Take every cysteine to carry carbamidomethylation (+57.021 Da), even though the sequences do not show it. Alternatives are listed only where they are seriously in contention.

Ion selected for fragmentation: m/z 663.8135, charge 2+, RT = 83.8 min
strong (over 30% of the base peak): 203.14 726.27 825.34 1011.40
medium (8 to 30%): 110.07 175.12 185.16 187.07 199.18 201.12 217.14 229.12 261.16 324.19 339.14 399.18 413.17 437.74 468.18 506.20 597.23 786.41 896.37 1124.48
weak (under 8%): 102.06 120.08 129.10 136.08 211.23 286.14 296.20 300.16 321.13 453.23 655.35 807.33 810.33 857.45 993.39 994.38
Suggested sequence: SNHEEEVADLLA - 99%
Modifications: none
Molecular formula: C55H87N15O23
Theoretical neutral mass: 1325.6099 Da
Share of listed intensity explained: 70%
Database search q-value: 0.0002
Protein's organism: Homo sapiens
Observed mass: 1325.612 Da
Cleavage: one end was not made by the enzyme
Ions assigned: imm E at 102.06 | imm H at 110.07 | internal AD at 187.07 | internal EV-CO at 201.12 | y2 at 203.14 | internal EV at 229.12 | internal VAD at 286.14 | internal EVA at 300.16 | b3-H2O at 321.13 | b3 at 339.14 | b7^2 at 413.17 | b4 at 468.18 | b9^2 at 506.20 | b5 at 597.23 | b6 at 726.27 | b7-H2O at 807.33 | b7 at 825.34 | b8 at 896.37 | b9-H2O at 993.39 | b9-NH3 at 994.38 | b9 at 1011.40 | b10 at 1124.48

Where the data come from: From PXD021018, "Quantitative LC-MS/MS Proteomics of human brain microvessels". Derived from Homo sapiens. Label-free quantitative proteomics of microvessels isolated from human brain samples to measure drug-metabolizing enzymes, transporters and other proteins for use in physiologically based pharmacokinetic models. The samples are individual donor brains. The peptides come from proteins digested with trypsin. Mass spectrometer: Q Exactive HF. Fragmentation method: HCD.